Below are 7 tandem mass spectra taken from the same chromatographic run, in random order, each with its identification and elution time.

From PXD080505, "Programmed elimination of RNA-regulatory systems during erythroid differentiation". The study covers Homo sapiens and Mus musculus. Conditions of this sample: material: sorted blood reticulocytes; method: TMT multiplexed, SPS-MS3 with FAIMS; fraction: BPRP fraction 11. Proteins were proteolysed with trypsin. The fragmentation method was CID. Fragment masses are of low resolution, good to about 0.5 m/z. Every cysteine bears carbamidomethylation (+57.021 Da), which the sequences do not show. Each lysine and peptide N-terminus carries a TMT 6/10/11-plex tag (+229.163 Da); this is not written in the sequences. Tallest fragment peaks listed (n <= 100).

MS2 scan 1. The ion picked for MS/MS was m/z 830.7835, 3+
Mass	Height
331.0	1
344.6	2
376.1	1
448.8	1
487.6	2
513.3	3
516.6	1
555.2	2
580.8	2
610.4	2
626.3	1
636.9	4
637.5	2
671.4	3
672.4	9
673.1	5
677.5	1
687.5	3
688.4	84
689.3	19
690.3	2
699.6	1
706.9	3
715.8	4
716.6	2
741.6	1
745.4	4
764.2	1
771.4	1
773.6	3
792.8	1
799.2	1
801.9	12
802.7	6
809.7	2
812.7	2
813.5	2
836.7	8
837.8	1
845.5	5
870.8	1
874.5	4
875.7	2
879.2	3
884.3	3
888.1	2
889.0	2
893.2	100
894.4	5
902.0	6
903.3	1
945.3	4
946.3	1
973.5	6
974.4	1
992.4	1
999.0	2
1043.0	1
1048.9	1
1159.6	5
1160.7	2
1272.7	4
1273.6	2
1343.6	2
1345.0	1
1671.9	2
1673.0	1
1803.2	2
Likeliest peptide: SSLDLEVGEIASDGSIPTNK
P(correct): 0.99
Close rivals: none
Identified fragments:
- 893.2: b16-H2O^2
- 688.4: y4
- 689.3: y4 iso1
- 801.9: b14^2
- 672.4: b11^2
- 973.5: b7
- 902.0: b16^2
- 1159.6: b9
- 845.5: b15^2
- 636.9: b10^2
- 874.5: b6
- 745.4: b5
- 715.8: b12^2
- 1272.7: b10
- 773.6: b13^2
- 671.4: y4-NH3
- 706.9: b12-H2O^2
- 1343.6: b11
- 1160.7: b9 iso1
- 1273.6: b10 iso1
- 875.7: b6 iso1
- 974.4: b7 iso1
Recorded at 73.5 min

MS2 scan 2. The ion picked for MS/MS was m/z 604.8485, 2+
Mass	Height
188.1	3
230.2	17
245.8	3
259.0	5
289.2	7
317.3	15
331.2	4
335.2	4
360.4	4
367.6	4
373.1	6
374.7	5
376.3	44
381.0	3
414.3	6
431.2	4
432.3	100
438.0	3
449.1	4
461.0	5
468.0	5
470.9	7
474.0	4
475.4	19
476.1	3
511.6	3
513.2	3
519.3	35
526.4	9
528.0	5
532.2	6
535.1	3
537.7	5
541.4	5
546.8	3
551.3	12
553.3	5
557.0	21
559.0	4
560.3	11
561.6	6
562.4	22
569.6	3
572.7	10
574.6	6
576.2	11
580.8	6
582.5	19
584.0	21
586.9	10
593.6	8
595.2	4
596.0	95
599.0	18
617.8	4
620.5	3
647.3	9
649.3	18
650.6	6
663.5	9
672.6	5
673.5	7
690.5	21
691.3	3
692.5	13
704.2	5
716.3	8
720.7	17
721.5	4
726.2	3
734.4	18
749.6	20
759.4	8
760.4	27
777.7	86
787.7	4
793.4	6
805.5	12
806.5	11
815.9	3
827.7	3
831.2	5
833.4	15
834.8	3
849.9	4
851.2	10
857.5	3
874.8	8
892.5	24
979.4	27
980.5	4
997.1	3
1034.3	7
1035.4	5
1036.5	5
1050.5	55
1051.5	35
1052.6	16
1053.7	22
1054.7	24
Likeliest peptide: SDQSSVK
P(correct): 0.98
Close rivals: none
Identified fragments:
- 432.3: b2
- 596.0: parent-H2O^2
- 777.7: y5
- 376.3: y1
- 892.5: y6
- 562.4: y3
- 475.4: y2
- 649.3: y4
- 734.4: b5
- 833.4: b6
- 317.3: b1
- 560.3: b3
- 647.3: b4
- 716.3: b5-H2O
- 289.2: a1
- 414.3: b2-H2O
Recorded at 7.4 min

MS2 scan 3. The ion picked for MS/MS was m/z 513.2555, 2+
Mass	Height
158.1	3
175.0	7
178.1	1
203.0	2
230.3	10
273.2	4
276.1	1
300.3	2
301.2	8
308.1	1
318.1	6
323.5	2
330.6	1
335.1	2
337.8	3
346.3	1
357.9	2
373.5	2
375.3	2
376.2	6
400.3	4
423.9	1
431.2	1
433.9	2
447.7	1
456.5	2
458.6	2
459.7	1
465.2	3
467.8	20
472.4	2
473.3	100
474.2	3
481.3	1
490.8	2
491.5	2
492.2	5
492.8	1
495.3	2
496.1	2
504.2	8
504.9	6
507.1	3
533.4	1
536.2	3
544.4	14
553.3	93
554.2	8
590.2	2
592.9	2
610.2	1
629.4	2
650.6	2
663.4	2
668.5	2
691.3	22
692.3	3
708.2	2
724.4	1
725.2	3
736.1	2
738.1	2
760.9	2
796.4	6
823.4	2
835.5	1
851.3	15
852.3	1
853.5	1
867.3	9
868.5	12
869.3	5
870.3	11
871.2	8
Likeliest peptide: AGDAFCR
P(correct): 0.99
Close rivals: none
Identified fragments:
- 473.3: b3
- 553.3: y4
- 691.3: b5
- 851.3: b6
- 544.4: b4
- 301.2: b1
- 504.2: parent-H2O^2
- 554.2: y4 iso1
- 175.0: y1
- 318.1: y2-NH3
- 273.2: a1
- 465.2: y3-NH3
- 474.2: b3 iso1
- 536.2: y4-NH3
- 725.2: y6
- 692.3: b5 iso1
- 158.1: y1-NH3
- 335.1: y2
- 823.4: a6
- 852.3: b6 iso1
Recorded at 9.9 min

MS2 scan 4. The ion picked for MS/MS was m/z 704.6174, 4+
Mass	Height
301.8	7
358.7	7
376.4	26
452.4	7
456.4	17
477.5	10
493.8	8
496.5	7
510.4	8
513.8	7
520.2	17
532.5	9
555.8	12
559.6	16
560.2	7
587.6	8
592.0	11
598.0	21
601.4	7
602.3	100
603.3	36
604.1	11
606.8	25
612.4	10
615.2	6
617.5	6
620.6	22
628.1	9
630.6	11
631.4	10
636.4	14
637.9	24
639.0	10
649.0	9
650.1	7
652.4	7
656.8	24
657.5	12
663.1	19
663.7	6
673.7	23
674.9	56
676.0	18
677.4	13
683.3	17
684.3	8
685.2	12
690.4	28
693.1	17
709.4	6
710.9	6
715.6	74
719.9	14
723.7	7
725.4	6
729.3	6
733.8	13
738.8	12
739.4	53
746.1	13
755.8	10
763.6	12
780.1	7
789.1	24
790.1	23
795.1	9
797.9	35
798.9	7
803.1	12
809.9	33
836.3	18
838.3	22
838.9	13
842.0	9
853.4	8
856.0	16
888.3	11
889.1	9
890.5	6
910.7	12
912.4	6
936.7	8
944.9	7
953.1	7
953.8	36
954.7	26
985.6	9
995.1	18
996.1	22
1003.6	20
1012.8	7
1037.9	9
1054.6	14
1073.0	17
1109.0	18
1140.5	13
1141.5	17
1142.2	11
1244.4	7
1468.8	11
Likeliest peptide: FSWFIDDVEVHTAQTHAPEK
P(correct): 0.99
Close rivals: none
Identified fragments:
- 602.3: y3
- 674.9: y10^2
- 603.3: y3 iso1
- 953.8: y15^2
- 797.9: b4
- 376.4: y1
- 789.1: y12^2
- 673.7: y4
- 1003.6: b15^2
- 636.4: y15^3
- 1140.5: b7
- 838.9: y13^2
- 803.1: b11^2
- 910.7: b5
- 953.1: b14^2
- 301.8: y3^2
- 780.1: y12-H2O^2
- 798.9: b4 iso1
Recorded at 80.4 min

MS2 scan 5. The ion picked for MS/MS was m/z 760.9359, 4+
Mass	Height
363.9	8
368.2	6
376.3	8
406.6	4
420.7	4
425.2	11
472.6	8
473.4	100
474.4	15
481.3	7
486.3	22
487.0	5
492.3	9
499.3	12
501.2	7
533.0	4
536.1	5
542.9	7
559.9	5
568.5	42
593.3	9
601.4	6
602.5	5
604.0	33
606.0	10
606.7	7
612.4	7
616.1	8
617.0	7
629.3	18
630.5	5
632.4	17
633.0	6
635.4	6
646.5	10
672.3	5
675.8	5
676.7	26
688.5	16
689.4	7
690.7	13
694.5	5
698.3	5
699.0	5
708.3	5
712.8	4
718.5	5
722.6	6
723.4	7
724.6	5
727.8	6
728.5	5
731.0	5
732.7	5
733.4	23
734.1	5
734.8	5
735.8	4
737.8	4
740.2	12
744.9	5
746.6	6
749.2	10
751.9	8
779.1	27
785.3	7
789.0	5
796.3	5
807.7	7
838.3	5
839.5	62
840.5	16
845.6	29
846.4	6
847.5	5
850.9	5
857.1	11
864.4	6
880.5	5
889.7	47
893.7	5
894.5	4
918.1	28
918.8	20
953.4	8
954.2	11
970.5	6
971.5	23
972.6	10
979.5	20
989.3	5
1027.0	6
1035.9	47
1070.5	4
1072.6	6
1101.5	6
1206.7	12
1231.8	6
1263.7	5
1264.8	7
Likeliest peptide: ATVQPLPQAAGPSNQPGLLPSVSQPK
P(correct): 0.99
Close rivals: none
Identified fragments:
- 473.4: y2
- 839.5: b6
- 889.7: y15^2
- 1035.9: b19^2
- 568.5: b9^2
- 604.0: b10^2
- 845.6: b15^2
- 918.1: y16^2
- 971.5: y7
- 486.3: y7^2
- 629.3: b4
- 632.4: b11^2
- 840.5: b6 iso1
- 688.5: y4
- 474.4: y2 iso1
- 1206.7: b10 or y22^2
- 972.6: y7 iso1
- 376.3: y1
- 689.4: y4 iso1
- 501.2: b3
- 1101.5: y20^2
- 601.4: y3
- 630.5: b4 iso1
- 1263.7: b11
Recorded at 70.5 min

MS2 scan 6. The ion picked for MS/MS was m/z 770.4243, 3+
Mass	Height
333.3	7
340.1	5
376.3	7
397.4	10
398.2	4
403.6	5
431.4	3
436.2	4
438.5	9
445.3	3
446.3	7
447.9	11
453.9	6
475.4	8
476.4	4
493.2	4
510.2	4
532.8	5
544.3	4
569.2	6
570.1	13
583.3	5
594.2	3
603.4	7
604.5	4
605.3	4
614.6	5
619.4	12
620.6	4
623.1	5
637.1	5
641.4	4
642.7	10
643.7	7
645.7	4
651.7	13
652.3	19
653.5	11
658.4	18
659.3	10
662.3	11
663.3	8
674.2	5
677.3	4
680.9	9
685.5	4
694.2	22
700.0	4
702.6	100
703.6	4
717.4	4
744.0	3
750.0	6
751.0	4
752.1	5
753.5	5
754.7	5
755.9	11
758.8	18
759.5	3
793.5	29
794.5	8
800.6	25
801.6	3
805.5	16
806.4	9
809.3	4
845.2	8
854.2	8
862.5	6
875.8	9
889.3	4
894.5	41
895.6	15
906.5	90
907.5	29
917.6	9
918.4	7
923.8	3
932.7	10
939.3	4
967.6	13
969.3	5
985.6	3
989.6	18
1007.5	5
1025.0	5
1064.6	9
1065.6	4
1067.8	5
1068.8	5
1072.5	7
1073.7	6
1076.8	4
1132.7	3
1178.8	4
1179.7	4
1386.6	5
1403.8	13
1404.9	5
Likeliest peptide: GASVNFTPQNGITPLHIASR
P(correct): 0.99
Close rivals: none
Identified fragments:
- 702.6: y13^2
- 906.5: b7
- 894.5: y8
- 793.5: y7
- 907.5: b7 iso1
- 652.3: b11^2
- 758.8: b13^2
- 658.4: b5
- 805.5: b6
- 895.6: y8 iso1
- 967.6: y18-H2O^2
- 1403.8: y13
- 447.9: y8^2
- 397.4: y7^2
- 932.7: b16^2
- 806.4: b6 iso1
- 1064.6: y10
- 794.5: y7 iso1
- 446.3: y4
- 333.3: y3
- 583.3: y5
- 532.8: y10^2
- 1007.5: y9
- 1404.9: y13 iso1
- 1178.8: y11
- 1065.6: y10 iso1
- 1179.7: y11 iso1
- 544.3: b4
- 445.3: b3
- 985.6: b8-H2O
Recorded at 60.7 min

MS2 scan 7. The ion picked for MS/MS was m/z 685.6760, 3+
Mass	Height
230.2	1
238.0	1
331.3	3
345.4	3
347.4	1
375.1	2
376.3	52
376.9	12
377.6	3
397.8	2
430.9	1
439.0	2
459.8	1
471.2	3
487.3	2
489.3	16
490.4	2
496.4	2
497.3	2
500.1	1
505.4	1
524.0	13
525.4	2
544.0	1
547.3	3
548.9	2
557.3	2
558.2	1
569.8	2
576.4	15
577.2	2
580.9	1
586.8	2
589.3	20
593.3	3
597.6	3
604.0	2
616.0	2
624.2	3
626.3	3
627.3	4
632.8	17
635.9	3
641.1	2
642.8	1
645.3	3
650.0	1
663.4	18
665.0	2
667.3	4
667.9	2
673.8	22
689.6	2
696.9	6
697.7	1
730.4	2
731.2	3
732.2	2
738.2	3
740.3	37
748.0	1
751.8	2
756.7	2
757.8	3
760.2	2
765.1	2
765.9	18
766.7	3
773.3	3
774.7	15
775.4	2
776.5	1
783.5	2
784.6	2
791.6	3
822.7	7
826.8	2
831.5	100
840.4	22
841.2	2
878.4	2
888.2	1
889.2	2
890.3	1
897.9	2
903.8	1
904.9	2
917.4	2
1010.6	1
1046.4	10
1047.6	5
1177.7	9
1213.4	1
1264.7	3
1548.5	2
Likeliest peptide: DPSSDWEMSQSSIK
P(correct): 0.99
Close rivals: none
Identified fragments:
- 831.5: b13-H2O^2
- 376.3: y1
- 740.3: b11^2
- 840.4: b13^2
- 589.3: b8^2
- 663.4: y4
- 632.8: b9^2
- 489.3: y2
- 576.4: y3
- 524.0: b7^2
- 1046.4: b7
- 1177.7: b8
- 696.9: b10^2
- 1047.6: b7 iso1
- 345.4: b1
- 791.6: y5
- 490.4: y2 iso1
- 496.4: y7-H2O^2
- 577.2: y3 iso1
Recorded at 36.4 min